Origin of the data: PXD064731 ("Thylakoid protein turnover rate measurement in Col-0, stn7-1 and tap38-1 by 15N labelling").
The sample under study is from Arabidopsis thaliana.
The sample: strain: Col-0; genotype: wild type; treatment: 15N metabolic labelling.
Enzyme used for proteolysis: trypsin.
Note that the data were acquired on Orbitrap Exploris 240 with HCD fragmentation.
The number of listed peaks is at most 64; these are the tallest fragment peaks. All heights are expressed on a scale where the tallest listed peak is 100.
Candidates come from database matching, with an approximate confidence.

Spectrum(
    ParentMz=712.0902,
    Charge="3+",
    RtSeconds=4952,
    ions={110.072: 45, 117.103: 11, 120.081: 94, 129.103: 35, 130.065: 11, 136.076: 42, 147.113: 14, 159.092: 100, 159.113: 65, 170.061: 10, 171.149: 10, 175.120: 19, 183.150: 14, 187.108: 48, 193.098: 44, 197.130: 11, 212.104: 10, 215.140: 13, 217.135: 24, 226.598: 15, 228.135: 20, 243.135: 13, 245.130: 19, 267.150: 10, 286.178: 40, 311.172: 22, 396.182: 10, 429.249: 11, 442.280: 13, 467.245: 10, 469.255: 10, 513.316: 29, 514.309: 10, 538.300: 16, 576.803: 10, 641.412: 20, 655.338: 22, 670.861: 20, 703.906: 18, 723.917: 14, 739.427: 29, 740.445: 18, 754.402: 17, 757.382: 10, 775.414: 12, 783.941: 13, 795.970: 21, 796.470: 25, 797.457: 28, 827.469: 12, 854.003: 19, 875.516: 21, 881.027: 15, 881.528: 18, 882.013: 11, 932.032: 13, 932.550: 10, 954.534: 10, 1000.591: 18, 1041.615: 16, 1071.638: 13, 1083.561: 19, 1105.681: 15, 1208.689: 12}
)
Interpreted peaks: 110.072 immonium H | 120.081 immonium F | 129.103 y1-H2O+ | 147.113 y1+ | 159.092 immonium W | 159.113 a2+ | 187.108 b2+ | 286.178 b3+ | 429.249 y3-NH3+ | 875.516 y16++ | 1000.591 y9+ | 1071.638 y10+ | 1208.689 y11+
Assignment: SVVVPLFALHAPSSIVAWIK
Estimated confidence: strong
Mods: none; Mass error: +6.4 ppm; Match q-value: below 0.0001